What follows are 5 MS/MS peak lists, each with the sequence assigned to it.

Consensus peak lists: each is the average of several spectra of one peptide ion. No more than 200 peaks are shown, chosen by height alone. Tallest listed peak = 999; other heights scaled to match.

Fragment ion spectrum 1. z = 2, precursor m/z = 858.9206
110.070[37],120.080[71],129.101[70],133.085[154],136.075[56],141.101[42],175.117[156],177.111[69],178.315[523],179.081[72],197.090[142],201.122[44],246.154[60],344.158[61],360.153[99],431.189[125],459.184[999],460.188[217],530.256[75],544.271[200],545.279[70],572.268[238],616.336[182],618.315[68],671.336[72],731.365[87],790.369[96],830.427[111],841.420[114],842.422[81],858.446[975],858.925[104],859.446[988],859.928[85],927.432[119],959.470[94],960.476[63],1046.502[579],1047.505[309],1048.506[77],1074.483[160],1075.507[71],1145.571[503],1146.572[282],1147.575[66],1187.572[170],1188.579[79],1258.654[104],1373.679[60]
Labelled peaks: 175.12 [y1+ +R], 618.32 [y5+], 790.37 [y7+ +GD], 927.43 [y8+ +H], 1074.48 [y9+ +F], 1187.57 [y10+ +I], 360.15 [b3+ +PFD], 431.19 [b4+ +A], 530.26 [b5+ +V], 858.93 [p++], 110.07 [Imm-H], 120.08 [Imm-F], 1188.58 [y10+ isotope]
Candidate: PFDAVIFHGDSDQLR [99%]

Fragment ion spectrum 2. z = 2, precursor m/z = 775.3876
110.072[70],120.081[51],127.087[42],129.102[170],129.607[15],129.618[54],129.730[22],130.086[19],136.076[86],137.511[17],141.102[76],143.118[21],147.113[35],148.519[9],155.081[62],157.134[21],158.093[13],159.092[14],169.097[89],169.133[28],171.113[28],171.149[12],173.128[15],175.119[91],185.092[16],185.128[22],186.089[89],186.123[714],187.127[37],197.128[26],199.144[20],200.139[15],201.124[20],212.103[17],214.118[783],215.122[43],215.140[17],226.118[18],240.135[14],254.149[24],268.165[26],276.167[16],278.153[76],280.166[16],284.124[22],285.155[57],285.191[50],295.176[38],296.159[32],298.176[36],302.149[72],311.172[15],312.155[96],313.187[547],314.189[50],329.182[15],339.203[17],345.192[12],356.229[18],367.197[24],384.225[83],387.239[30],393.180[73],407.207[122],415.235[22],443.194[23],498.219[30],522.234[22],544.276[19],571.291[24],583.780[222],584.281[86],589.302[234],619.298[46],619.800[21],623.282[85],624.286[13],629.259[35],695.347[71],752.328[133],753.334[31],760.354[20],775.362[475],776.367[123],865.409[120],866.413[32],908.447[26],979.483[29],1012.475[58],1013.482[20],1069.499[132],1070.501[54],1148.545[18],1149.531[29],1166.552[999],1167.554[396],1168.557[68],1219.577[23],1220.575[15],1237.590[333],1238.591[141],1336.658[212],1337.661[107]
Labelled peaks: 175.12 [y1+ +R], 276.17 [y2+ +T], 407.21 [y3+ +M], 522.23 [y4+ +D], 623.28 [y5+ +T], 752.33 [y6+ +E], 865.41 [y7+ +I], 1012.48 [y8+ +F], 1069.50 [y9+ +G], 1166.55 [y10+ +P], 583.78 [y10++], 1237.59 [y11+ +A], 619.30 [y11++], 1336.66 [y12+ +V], 214.12 [b2+ +NV], 313.19 [b3+ +V], 384.23 [b4+ +A], 158.09 [y1-NH3+], 1148.55 [y10-H2O+], 1149.53 [y10-NH3+], 1219.58 [y11-H2O+], 295.18 [b3-H2O+], 296.16 [b3-NH3+], 367.20 [b4-NH3+], 186.12 [a2+], 285.19 [a3+], 356.23 [a4+], 127.09 [int(PG-CO)], 141.10 [int(AP-CO)], 143.12 [int(VA-CO)], 155.08 [int(PG)], 169.10 [int(AP)], 171.11 [int(VA)], 171.15 [int(VV-CO)], 199.14 [int(VV)], 226.12 [int(APG)], 268.17 [int(VAP)], 302.15 [int(PGF)], 415.24 [int(PGFI)], 544.28 [int(PGFIE)], 120.08 [Imm-F], 187.13 [a2+ isotope], 215.12 [b2+ isotope], 314.19 [b3+ isotope], 584.28 [y10++ isotope], 619.80 [y11++ isotope], 624.29 [y5+ isotope], 753.33 [y6+ isotope], 866.41 [y7+ isotope], 1013.48 [y8+ isotope], 1070.50 [y9+ isotope], 1167.55 [y10+ isotope], 1168.56 [y10+ 2nd isotope], 1220.58 [y11-H2O+ isotope], 1238.59 [y11+ isotope], 1337.66 [y12+ isotope]
Candidate: NVVAPGFIETDMTR [99%]

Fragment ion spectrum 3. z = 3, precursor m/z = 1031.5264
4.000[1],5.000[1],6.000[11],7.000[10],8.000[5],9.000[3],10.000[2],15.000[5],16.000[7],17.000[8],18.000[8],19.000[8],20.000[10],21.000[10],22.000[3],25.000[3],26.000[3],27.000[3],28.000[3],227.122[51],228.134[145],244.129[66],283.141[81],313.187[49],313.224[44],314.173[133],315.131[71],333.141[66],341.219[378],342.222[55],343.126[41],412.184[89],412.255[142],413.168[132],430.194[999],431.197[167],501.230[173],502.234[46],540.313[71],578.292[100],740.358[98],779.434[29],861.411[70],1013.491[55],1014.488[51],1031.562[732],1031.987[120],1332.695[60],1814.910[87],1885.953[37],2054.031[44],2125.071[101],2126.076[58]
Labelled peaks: 333.14 [y3+ +QGE], 430.19 [y4+ +P], 501.23 [y5+ +A], 740.36 [y8+ +PAA], 228.13 [b2+ +NL], 341.22 [b3+ +L], 412.26 [b4+ +A], 540.31 [b5+ +Q], 779.43 [b8+ +PAA], 315.13 [y3-H2O+], 412.18 [y4-H2O+], 413.17 [y4-NH3+], 313.22 [a3+], 283.14 [int(PQG)], 313.19 [int(LAQ)], 342.22 [b3+ isotope], 431.20 [y4+ isotope], 502.23 [y5+ isotope]
Candidate: NLLAQPAAGTTEAKPAPAPAPQADAPAAAPQGE [90%]

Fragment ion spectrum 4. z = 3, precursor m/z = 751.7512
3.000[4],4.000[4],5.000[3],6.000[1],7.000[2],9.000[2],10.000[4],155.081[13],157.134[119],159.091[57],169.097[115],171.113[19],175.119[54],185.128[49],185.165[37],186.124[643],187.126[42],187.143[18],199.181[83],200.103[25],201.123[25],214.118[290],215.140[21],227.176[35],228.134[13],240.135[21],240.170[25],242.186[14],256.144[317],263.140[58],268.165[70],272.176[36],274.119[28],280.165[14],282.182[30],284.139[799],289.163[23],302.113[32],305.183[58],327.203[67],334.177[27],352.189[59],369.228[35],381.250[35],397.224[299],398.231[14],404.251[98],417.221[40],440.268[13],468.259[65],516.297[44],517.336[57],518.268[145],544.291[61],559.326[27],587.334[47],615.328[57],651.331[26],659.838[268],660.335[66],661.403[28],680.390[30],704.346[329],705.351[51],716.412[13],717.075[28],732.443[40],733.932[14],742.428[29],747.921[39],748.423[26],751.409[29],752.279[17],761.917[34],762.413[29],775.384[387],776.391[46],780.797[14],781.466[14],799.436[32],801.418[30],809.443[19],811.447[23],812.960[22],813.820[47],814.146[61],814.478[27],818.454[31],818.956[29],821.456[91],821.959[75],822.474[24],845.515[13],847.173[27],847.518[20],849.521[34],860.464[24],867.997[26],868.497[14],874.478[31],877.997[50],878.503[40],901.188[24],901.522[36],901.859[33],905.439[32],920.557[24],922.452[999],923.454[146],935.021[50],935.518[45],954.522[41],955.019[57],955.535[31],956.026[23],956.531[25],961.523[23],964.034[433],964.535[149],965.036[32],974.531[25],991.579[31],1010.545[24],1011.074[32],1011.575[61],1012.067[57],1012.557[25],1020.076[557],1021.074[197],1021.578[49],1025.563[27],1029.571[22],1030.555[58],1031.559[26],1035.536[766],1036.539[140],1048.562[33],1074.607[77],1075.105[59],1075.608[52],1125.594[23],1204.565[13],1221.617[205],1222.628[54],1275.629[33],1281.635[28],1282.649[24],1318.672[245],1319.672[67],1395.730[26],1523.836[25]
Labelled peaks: 305.18 [y3+ +GTK], 404.25 [y4+ +V], 517.34 [y5+ +I], 849.52 [y8+ +GFK], 920.56 [y9+ +A], 991.58 [y10+ +A], 747.92 [y14++], 821.46 [y15++ +F], 878.00 [y16++ +I], 964.03 [y18++ +GN[Deamidated]], 214.12 [b2+ +NV], 327.20 [b3+ +I], 812.96 [y15-NH3++], 955.02 [y18-H2O++], 1011.58 [y19-H2O++], 186.12 [a2+], 200.10 [int(AAG)], 187.13 [a2+ isotope], 748.42 [y14++ isotope], 821.96 [y15++ isotope], 822.47 [y15++ 2nd isotope], 878.50 [y16++ isotope], 955.54 [y18-H2O++ isotope], 956.03 [y18-H2O++ 2nd isotope], 956.53 [y18-H2O++ 3rd isotope], 964.54 [y18++ isotope], 965.04 [y18++ 2nd isotope], 1012.07 [y19-H2O++ isotope], 1012.56 [y19-H2O++ 2nd isotope]
Candidate: NVIGN[Deamidated]IFARFEAAGFKIVGTK [99%]

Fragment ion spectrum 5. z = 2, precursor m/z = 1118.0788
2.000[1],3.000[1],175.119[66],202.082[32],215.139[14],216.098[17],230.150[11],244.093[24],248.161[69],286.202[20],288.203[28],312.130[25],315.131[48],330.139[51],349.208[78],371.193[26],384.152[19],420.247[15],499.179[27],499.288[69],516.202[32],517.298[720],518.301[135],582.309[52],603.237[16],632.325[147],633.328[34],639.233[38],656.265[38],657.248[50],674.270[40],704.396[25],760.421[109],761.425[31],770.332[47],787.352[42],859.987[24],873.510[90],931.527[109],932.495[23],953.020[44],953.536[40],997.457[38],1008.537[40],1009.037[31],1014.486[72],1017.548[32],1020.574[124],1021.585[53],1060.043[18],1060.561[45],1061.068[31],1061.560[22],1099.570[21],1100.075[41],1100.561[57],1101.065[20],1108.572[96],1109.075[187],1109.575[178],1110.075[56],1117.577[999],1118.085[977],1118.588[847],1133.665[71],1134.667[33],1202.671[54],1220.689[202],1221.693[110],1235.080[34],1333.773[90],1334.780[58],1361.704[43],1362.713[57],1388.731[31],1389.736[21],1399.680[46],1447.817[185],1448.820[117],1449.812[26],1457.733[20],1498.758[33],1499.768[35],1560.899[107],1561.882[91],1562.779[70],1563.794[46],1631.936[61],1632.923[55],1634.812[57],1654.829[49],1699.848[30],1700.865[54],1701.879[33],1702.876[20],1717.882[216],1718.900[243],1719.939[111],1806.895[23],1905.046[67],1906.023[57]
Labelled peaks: 248.16 [y2+ +TK], 349.21 [y3+ +T], 420.25 [y4+ +A], 517.30 [y5+ +P], 632.33 [y6+ +D], 760.42 [y7+ +K], 873.51 [y8+ +L], 1020.57 [y9+ +F], 1133.67 [y10+ +L], 1220.69 [y11+ +S], 1333.77 [y12+ +L], 1561.88 [y14+ +LN[Deamidated]], 1719.94 [y16+ +SA], 1906.02 [y18+ +GE], 1017.55 [y19++ +Q], 202.08 [b2+ +NS], 330.14 [b3+ +Q], 516.20 [b5+ +GE], 603.24 [b6+ +S], 674.27 [b7+ +A], 787.35 [b8+ +L], 230.15 [y2-H2O+], 499.29 [y5-H2O+], 1202.67 [y11-H2O+], 1008.54 [y19-H2O++], 312.13 [b3-H2O+], 499.18 [b5-NH3+], 656.27 [b7-H2O+], 657.25 [b7-NH3+], 770.33 [b8-NH3+], 997.46 [b10-H2O+], 1457.73 [b14-H2O+], 1700.87 [b16-H2O+], 1109.08 [p-H2O++], 1118.09 [p++], 216.10 [int(SQ)], 315.13 [int(QGE)], 371.19 [int(PATT)], 518.30 [y5+ isotope], 633.33 [y6+ isotope], 761.43 [y7+ isotope], 1009.04 [y19-H2O++ isotope], 1021.59 [y9+ isotope], 1109.58 [p-H2O++ isotope], 1110.08 [p-H2O++ 2nd isotope], 1118.59 [p++ isotope], 1134.67 [y10+ isotope], 1221.69 [y11+ isotope], 1334.78 [y12+ isotope], 1701.88 [b16-H2O+ isotope], 1702.88 [b16-H2O+ 2nd isotope]
Candidate: NSQGESALN[Deamidated]LSLFLKDPATTK [99%]

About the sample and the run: organism=Escherichia coli. Fragmentation: HCD.